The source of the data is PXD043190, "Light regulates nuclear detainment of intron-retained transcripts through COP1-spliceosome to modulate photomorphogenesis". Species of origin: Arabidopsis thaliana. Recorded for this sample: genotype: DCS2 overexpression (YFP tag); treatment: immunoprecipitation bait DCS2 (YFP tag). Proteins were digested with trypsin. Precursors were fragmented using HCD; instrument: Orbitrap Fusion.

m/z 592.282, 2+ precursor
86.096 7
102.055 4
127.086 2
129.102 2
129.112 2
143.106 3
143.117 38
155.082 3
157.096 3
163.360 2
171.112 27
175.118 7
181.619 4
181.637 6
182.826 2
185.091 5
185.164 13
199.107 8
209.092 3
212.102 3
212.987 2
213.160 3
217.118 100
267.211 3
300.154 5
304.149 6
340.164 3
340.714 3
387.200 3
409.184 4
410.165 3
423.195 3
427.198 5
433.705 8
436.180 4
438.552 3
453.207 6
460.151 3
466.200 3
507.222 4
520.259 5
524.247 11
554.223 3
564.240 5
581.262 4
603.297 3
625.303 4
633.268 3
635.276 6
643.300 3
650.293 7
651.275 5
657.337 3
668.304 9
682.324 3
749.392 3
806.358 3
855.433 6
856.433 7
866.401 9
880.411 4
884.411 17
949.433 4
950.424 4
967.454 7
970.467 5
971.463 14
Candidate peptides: {"GIEPSGPNAGSPT": "70%"}
Peak annotations: 86.096 Imm-L/I; 102.055 y1-H2O; 127.086 internal GP-CO; 143.117 a2; 155.082 internal GP; 157.096 internal PS-CO; 171.112 b2; 185.091 internal PS; 199.107 y2-H2O; 212.102 internal PN; 217.118 y2; 300.154 b3; 304.149 y3; 453.207 internal PSGPN; 524.247 internal PSGPNA; 643.300 y7; 682.324 y8-H2O; 806.358 b9-NH3; 866.401 y10-H2O; 880.411 b10; 884.411 y10; 949.433 b11-H2O; 950.424 b11-NH3; 967.454 b11